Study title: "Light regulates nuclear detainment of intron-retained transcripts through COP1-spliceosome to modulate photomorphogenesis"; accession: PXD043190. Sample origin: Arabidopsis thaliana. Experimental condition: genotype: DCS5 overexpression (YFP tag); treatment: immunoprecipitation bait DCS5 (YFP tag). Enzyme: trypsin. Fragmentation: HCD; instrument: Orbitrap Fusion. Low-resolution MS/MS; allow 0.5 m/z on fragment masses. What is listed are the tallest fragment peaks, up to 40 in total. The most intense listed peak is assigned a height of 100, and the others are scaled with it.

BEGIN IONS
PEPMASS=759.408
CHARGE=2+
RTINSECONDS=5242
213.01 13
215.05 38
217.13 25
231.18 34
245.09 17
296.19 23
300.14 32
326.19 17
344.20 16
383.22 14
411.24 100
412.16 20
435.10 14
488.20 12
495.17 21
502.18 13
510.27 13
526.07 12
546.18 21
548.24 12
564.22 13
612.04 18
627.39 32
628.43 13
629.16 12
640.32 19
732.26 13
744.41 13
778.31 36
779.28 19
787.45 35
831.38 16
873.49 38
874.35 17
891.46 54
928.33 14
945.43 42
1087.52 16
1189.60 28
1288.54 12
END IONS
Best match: ETLGYVDIPVVDVV
Assignment confidence: 99%
Modifications: none; Molecular formula: C70H112N14O23; Bonds covered: 7 of 13; Measured neutral mass: 1516.801 Da; Cleavage: one end was not made by the enzyme
Annotated peaks: 891.46 b8; 873.49 b8-H2O; 778.31 b7; 231.18 b2; 627.39 y6; 217.13 y2; 546.18 b5-H2O; 779.28 b7 isotope; 874.35 b8-H2O isotope; 326.19 b3-H2O; 344.20 b3; 1087.52 b10; 383.22 b4-H2O; 213.01 b2-H2O; 564.22 b5; 628.43 y6 isotope